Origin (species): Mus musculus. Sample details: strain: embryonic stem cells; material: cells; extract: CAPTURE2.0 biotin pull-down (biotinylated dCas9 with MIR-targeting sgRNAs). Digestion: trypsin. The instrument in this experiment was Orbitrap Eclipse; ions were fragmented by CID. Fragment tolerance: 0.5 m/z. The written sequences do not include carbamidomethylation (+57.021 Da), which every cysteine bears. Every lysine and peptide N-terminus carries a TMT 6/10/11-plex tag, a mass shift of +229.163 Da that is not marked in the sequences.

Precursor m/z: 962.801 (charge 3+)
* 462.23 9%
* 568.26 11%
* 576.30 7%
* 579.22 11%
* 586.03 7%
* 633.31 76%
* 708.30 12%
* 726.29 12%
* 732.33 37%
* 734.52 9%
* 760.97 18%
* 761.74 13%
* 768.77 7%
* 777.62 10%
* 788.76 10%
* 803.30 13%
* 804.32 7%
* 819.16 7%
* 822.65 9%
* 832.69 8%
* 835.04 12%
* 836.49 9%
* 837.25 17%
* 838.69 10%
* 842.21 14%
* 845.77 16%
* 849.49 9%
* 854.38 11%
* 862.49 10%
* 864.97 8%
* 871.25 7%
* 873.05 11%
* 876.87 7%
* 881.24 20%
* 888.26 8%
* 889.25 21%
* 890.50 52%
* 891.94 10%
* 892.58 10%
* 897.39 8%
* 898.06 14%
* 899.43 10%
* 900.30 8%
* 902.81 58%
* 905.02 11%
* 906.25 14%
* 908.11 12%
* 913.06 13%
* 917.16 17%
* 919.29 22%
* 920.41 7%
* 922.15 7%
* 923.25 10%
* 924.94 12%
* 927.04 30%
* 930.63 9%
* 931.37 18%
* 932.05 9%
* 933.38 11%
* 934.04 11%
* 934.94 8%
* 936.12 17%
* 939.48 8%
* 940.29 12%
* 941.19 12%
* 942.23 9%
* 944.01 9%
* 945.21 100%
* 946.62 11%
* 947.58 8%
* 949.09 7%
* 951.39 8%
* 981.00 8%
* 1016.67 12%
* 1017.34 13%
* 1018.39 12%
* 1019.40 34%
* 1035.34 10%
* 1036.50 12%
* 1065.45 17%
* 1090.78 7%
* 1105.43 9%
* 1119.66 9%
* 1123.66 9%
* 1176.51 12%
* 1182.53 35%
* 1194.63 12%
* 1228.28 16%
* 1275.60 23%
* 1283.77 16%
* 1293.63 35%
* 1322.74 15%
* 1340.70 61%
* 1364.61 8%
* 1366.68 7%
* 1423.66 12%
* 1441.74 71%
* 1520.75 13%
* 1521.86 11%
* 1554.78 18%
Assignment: LLEEMDQEFGVSTLVEEEFEQR
ID confidence: 90%
Other contenders: -
Elemental formula: C123[13C]4H197N28[15N]O45S; Theoretical neutral mass: 2885.3844 Da; Share of listed intensity explained: 14%; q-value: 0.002; Measured neutral mass: 2885.381 Da; Order not fixed by the main ion series: L1-F9, G10-V11, S12-L14, V15-E16, E20-R22
Annotated peaks: [(579.22, "y4"), (708.30, "y5"), (760.97, "b11++"), (837.25, "y6"), (902.81, "b14-H2O++"), (1016.67, "b16-H2O++"), (1065.45, "y8"), (1228.28, "b19++"), (1283.77, "b20-H2O++"), (1364.61, "b9"), (1366.68, "y11"), (1520.75, "b11"), (1521.86, "b11 isotope")]